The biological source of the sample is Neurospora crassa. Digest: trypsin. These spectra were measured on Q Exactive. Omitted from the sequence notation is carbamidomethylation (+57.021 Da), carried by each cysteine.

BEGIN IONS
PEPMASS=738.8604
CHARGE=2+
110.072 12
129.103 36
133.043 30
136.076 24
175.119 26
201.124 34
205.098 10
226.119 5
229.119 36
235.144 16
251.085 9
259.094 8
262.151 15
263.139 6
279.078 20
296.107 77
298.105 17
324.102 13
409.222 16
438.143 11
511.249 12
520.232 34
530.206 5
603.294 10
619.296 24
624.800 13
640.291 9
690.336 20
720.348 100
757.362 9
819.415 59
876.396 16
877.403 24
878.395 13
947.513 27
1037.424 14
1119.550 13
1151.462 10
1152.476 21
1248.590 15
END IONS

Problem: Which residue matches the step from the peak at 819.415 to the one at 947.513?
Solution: The spacing of 128.098 matches lysine (K), whose residue mass is 128.095.

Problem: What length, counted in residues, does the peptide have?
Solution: 13 residues.

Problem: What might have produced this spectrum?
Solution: VEEGDKVTVGQCR
Chance of being right: 99%
Could also be: -

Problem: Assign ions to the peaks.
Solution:
| m/z | ion |
|---|---|
| 720.35 | y6 |
| 819.42 | y7 |
| 229.12 | b2 |
| 520.23 | y4 |
| 201.12 | a2 |
| 133.04 | immonium C(cam) |
| 947.51 | y8 |
| 175.12 | y1 |
| 619.30 | y5 |
| 1248.59 | y11 |
| 1119.55 | y10 |
| 624.80 | y11 2+ |
| 640.29 | b6-H2O |
| 757.36 | b7 |
| 259.09 | int EE |
| 530.21 | b5 |